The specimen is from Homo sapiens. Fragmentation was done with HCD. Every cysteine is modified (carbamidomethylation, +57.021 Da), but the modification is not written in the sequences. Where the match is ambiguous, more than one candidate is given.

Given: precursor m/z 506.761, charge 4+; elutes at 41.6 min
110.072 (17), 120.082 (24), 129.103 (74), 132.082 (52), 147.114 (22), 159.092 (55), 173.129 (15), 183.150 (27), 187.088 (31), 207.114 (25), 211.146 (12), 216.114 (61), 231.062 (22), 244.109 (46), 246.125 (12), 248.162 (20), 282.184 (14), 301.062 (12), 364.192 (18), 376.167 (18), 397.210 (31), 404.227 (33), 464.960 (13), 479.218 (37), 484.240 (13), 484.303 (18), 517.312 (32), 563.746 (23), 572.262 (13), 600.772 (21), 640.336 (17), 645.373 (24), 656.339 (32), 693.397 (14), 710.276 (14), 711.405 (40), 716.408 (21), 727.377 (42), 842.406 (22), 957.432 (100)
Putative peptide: VKPIADSLGWN[+0.9840]DAGDHVTK
Confidence: confident
Other candidates: none in contention
Calculated monoisotopic mass: 2023.0011 Da
Matched intensity: 66%
Protein match: Glutamyl aminopeptidase (ENPEP, Q07075)
Measured neutral mass: 2023.015 Da
Order taken from the database: V1-S7, G14-V17
Explained peaks:
m/z 147.114: y1
m/z 248.162: y2
m/z 656.339: y6
m/z 727.377: y7
m/z 364.192: y7²⁺
m/z 842.406: y8
m/z 957.432: y9
m/z 479.218: y9²⁺
m/z 572.262: y10²⁺
m/z 600.772: y11²⁺
m/z 711.405: b7
m/z 129.103: y1-H2O
m/z 563.746: y10-NH3²⁺
m/z 211.146: b2-NH3
m/z 693.397: b7-H2O
m/z 216.114: GW-CO internal
m/z 231.062: N[+0.9840]D internal
m/z 244.109: GW internal
m/z 282.184: PIA internal
m/z 397.210: PIAD internal
m/z 484.240: PIADS internal
m/z 110.072: imm. H
m/z 159.092: imm. W